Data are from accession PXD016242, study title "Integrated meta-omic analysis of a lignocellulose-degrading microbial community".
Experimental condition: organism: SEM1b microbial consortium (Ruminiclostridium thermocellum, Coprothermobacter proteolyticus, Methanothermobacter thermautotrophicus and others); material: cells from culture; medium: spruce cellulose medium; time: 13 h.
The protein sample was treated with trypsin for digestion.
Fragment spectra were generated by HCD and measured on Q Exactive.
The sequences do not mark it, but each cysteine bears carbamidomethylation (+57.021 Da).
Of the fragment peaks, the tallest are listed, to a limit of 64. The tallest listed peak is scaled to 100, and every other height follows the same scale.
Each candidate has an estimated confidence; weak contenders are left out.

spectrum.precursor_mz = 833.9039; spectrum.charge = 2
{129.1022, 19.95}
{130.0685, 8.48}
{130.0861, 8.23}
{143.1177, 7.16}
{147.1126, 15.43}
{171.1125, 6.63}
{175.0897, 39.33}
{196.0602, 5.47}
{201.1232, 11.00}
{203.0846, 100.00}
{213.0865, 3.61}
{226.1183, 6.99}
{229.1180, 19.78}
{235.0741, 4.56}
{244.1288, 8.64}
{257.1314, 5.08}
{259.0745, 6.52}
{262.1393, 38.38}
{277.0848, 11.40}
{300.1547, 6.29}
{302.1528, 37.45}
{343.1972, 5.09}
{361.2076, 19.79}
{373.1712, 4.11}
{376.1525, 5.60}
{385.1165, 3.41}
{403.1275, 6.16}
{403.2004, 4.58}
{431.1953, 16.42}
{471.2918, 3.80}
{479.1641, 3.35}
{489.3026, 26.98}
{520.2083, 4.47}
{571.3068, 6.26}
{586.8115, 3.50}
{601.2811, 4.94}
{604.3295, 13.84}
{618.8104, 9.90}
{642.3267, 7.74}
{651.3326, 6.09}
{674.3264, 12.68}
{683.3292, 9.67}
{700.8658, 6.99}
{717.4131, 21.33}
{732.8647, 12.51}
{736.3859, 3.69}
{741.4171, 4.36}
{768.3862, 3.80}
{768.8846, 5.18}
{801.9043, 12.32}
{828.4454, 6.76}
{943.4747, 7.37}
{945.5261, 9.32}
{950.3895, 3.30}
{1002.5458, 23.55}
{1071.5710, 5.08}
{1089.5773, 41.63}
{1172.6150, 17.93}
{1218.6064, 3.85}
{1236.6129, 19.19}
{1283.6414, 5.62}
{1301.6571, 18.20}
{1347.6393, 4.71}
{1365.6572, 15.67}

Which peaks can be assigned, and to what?
y(1) (147.1126), y(2) (262.1393), y(3) (361.2076), y(4) (489.3026), y(5) (604.3295), y(6) (717.4131), y(8) (945.5261), y(9) (1002.5458), y(10) (1089.5773), y(11) (1236.6129), y(11)^2 (618.8104), y(12) (1365.6572), y(12)^2 (683.3292), y(13)^2 (732.8647), y(14)^2 (768.3862), b(2) (203.0846), b(3) (302.1528), b(4) (431.1953), b(9) (950.3895), y(1)-18 (129.1022), y(1)-17 (130.0861), y(2)-18 (244.1288), y(3)-18 (343.1972), y(4)-18 (471.2918), y(10)-18 (1071.5710), y(11)-64 (1172.6150), y(11)-18 (1218.6064), y(11)-64^2 (586.8115), y(12)-64 (1301.6571), y(12)-18 (1347.6393), y(12)-64^2 (651.3326), y(12)-18^2 (674.3264), y(13)-64^2 (700.8658), y(14)-64^2 (736.3859), a(2) (175.0897), a(4) (403.2004), precursor-64^2 (801.9043), int. AV-28 (143.1177), int. AV (171.1125), int. VE-28 (201.1232), int. VE (229.1180), int. M(ox)S (235.0741), int. EM(ox)-18 (259.0745), int. EM(ox) (277.0848), int. AVE (300.1547), int. SGLD (373.1712), int. VEM(ox) (376.1525), y(14)^2 isotope (768.8846)

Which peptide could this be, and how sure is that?
MAVEM(ox)SGLDLDKVDK, probability 0.99

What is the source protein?
3-oxoacyl-[acyl-carrier-protein] synthase 2 (Cthe_0932, A3DDY7, Acetivibrio thermocellus), residues 83 to 97.

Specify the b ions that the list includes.
b2, b3, b4 and b9.